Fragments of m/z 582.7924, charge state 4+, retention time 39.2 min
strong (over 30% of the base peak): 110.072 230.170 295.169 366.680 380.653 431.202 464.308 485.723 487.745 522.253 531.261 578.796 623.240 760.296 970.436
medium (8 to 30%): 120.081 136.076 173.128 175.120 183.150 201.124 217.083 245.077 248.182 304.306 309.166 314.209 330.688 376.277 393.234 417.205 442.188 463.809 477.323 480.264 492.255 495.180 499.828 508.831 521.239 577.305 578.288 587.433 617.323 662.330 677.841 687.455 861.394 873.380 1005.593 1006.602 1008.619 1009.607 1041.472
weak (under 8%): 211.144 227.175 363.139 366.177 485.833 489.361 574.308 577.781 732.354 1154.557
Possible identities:
1) [+229.1629]-YSHDELSILAPLHQC[+57.0215]C[+57.0215]R (very high, 99%)
Modified residues: a TMT 6/10/11-plex tag on the N-terminus, carbamidomethylation on C15 and carbamidomethylation on C16; Elemental formula: C97[13C]4H159N28[15N]O30S2; Precursor error: +2.2 ppm; Matched intensity: 74%; Bond coverage: 15 of 16
Labelled peaks: 110.072 is Imm-H, 136.076 is Imm-Y, 173.128 is LS-CO internal, 175.120 is y1, 183.150 is PL-CO internal, 201.124 is LS internal, 211.144 is PL internal, 217.083 is DE-CO internal, 227.175 is IL internal, 230.170 is whole tag, 245.077 is DE internal, 309.166 is b3++, 314.209 is LSI internal, 366.680 is b4++, 380.653 is y5++, 393.234 is b1, 431.202 is b5++, 480.264 is b2, 485.723 is y7++, 487.745 is b6++, 495.180 is y3, 521.239 is y8++, 522.253 is b7-H2O++, 531.261 is b7++, 577.781 is y9++, 578.288 is parent-H2O++++, 578.796 is b8-H2O++, 617.323 is b3, 623.240 is y4, 677.841 is y11++, 732.354 is b4, 760.296 is y5, 861.394 is b5, 873.380 is y6, 970.436 is y7, 1041.472 is y8, 1154.557 is y9

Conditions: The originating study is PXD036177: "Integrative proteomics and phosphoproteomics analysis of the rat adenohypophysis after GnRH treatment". Organism: Rattus norvegicus. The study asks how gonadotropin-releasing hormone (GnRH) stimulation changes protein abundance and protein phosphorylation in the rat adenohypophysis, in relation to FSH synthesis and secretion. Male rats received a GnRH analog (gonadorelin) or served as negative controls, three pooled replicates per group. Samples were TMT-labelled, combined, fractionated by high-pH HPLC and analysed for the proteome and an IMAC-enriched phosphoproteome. Sample details: material: adenohypophysis; multiplexed conditions: negative control and GnRH (gonadorelin) treated. Protease used: trypsin. Fragment spectra were generated by HCD and measured on Q Exactive HF.